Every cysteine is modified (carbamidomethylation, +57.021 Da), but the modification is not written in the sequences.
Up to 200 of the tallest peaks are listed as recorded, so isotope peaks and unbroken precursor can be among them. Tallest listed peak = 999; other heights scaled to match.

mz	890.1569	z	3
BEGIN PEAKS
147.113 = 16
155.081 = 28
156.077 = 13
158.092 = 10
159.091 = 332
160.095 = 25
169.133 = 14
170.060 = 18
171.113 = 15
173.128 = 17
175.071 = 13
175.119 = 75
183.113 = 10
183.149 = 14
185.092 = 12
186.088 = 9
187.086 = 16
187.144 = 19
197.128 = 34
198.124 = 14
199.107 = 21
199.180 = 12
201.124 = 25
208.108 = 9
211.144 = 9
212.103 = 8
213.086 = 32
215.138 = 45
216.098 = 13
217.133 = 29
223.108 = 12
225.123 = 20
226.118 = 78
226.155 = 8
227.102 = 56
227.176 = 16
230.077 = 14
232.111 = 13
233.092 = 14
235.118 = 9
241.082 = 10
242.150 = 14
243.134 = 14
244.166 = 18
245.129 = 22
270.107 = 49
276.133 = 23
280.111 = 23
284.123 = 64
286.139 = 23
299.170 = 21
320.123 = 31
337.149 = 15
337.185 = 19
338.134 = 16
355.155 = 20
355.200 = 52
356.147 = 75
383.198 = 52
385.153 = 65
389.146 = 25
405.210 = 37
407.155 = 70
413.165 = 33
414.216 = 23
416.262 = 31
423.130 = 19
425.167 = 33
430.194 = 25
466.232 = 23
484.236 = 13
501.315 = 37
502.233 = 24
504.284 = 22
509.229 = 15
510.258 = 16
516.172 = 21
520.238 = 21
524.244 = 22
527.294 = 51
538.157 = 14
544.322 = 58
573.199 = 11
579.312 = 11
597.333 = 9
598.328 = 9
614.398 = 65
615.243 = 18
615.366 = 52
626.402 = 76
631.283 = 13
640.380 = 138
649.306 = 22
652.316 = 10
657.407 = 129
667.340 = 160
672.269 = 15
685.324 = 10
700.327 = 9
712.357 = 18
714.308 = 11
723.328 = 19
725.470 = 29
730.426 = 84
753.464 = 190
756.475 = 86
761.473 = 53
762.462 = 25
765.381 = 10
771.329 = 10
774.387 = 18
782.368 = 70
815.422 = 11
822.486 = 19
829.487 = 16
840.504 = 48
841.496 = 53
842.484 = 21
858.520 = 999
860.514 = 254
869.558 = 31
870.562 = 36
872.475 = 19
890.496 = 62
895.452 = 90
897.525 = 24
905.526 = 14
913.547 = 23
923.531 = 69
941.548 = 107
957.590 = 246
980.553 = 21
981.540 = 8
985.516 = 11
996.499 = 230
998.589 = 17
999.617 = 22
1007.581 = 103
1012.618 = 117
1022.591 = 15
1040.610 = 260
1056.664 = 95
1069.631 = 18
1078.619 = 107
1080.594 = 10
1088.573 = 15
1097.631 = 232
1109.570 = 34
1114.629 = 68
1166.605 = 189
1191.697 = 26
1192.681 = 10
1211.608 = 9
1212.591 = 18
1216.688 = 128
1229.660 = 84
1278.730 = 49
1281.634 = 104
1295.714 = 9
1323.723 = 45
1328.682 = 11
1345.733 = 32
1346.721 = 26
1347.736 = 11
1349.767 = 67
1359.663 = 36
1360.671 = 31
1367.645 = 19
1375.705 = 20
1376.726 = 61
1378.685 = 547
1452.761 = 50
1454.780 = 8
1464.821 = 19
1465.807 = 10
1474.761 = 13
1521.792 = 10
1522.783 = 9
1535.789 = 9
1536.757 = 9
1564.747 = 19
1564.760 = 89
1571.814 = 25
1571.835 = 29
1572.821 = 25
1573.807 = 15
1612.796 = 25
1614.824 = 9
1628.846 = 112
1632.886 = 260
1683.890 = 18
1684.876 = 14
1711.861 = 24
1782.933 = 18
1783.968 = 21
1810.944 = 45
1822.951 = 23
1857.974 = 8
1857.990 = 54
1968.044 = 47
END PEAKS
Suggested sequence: GRAELLISTVGPEECVVPFLTRPK
How sure: confident
Competing matches: none
PTMs: only the fixed ones | Elemental formula: C119H198N32O35S | Calculated monoisotopic mass: 2667.4418 Da | Precursor error: +2.6 ppm | Share of listed intensity explained: 38% | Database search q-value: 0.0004 | Source protein: Methionine--tRNA ligase, cytoplasmic (Mars1, G3HW44) | Location: 24-47 | Measured neutral mass: 2667.449 Da | Stretches of unproven order: G1-E4, T21-R22
Peak annotations: 147.113 y1+, 226.155 y2-H2O+, 244.166 y2+, 284.123 int. GPE, 338.134 int. PEE-H2O, 355.200 int. TVGP, 356.147 int. PEE, 413.165 int. GPEE, 414.216 b4+, 501.315 y4+, 527.294 b5+, 614.398 y5+, 615.243 int. PEECV, 615.366 int. PFLTR, 640.380 b6+, 725.470 a7+, 753.464 b7+, 761.473 y6+, 822.486 b8-H2O+, 840.504 b8+, 841.496 y7-NH3+, 858.520 y7+, 913.547 a9+, 923.531 b9-H2O+, 941.548 b9+, 957.590 y8+, 1012.618 a10+, 1022.591 b10-H2O+, 1040.610 b10+, 1056.664 y9+, 1069.631 a11+, 1080.594 b11-NH3+, 1097.631 b11+, 1216.688 y10+, 1323.723 b13+, 1345.733 y11+, 1452.761 b14+, 1474.761 y12+, 1571.835 y13+, 1612.796 b15+, 1628.846 y14+, 1711.861 b16+, 1782.933 a17+, 1810.944 b17+

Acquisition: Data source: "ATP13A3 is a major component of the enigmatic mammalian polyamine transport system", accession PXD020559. Material from Cricetulus griseus was analysed. Experimental condition: strain: CHO cells; material: cells; extract: membrane fraction. The digest was prepared with trypsin. Mass spectrometer used: Q Exactive HF. These are deconvoluted peaks, so an ion of higher charge, the precursor included, can appear at its 1+ m/z.